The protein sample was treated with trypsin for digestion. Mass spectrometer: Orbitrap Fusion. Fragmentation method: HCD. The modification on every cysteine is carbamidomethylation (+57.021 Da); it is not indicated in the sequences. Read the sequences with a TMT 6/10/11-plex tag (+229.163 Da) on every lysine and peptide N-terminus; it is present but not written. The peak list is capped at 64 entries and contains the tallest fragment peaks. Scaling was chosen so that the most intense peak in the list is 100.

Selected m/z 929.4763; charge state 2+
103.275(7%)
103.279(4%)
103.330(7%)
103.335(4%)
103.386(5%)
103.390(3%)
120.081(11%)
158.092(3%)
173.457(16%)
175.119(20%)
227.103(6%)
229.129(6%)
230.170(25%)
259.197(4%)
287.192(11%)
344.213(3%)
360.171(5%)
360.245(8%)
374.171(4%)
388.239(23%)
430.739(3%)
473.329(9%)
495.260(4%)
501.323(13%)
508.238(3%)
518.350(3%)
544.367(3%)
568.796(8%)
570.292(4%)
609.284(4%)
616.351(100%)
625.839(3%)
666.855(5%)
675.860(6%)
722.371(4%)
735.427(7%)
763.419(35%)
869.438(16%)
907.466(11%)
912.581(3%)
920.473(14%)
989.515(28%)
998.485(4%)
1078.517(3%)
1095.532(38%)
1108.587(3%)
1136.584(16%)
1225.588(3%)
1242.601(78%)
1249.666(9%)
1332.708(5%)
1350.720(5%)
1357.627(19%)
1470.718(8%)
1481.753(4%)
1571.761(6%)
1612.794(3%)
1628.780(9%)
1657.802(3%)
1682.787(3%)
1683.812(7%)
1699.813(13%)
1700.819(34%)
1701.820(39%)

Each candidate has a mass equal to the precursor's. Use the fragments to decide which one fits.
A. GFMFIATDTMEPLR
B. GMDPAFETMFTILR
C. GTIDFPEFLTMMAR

(C)

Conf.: 99%
Peak identities: [(120.081, "immonium F"), (158.092, "y1-NH3"), (175.119, "y1"), (227.103, "PE internal"), (229.129, "y2-NH3"), (230.170, "intact tag"), (259.197, "a1"), (287.192, "b1"), (360.171, "y3-NH3"), (360.245, "a2"), (374.171, "FPE internal"), (388.239, "b2"), (473.329, "a3"), (501.323, "b3"), (508.238, "y4"), (609.284, "y5"), (616.351, "b4"), (722.371, "y6"), (735.427, "a5"), (763.419, "b5"), (869.438, "y7"), (920.473, "parent-H2O²⁺"), (989.515, "b7"), (998.485, "y8"), (1095.532, "y9"), (1108.587, "a8"), (1136.584, "b8"), (1242.601, "y10"), (1249.666, "b9"), (1332.708, "b10-H2O"), (1350.720, "b10"), (1357.627, "y11"), (1470.718, "y12"), (1481.753, "b11"), (1571.761, "y13"), (1612.794, "b12")]